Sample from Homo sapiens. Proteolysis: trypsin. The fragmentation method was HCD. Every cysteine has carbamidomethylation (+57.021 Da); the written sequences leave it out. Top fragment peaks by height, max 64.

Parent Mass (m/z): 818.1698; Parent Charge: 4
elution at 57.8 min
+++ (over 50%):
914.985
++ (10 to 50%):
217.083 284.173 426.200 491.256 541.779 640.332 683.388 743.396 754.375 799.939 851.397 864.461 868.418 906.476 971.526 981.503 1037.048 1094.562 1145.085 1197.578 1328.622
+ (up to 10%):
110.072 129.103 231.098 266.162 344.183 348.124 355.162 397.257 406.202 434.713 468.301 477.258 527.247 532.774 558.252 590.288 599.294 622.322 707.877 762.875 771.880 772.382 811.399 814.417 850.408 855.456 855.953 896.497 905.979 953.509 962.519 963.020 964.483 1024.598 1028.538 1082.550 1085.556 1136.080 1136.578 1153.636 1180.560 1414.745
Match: PAQETLNGGITDMLTELANFEKNVSQAIHK (prob. 0.60); APQETLNGGITDMLTELANFEKNVSQAIHK (prob. 0.15); none of these (prob. 0.25)
The order of two neighbouring residues is in doubt.
Measured neutral mass: 3268.650 Da
Peak annotations for the leading candidate: imm(H) 110.07 | y(1)-H2O 129.10 | internal-TD 217.08 | internal-ET 231.10 | y(2)-H2O 266.16 | y(2) 284.17 | internal-ETL 344.18 | internal-TDM 348.12 | y(3) 397.26 | b(4) 426.20 | b(5) 527.25 | b(6)-H2O 622.32 | b(6) 640.33 | y(6) 683.39 | y(12)^2 707.88 | y(13)^2 743.40 | b(7) 754.38 | y(14)^2 799.94 | b(8) 811.40 | b(9)-H2O 850.41 | b(9)-NH3 851.40 | y(15)-H2O^2 855.46 | y(15)-NH3^2 855.95 | y(15)^2 864.46 | b(9) 868.42 | y(8) 896.50 | y(16)-H2O^2 905.98 | y(16)-NH3^2 906.48 | y(16)^2 914.99 | a(10) 953.51 | y(17)-H2O^2 962.52 | y(17)-NH3^2 963.02 | b(10)-NH3 964.48 | y(17)^2 971.53 | b(10) 981.50 | y(9) 1024.60 | y(18)-NH3^2 1028.54 | y(18)^2 1037.05 | b(11) 1082.55 | y(19)-H2O^2 1085.56 | y(19)^2 1094.56 | y(20)-H2O^2 1136.08 | y(20)-NH3^2 1136.58 | y(20)^2 1145.09 | y(10) 1153.64 | b(12)-NH3 1180.56 | b(12) 1197.58 | b(13) 1328.62 | y(12) 1414.75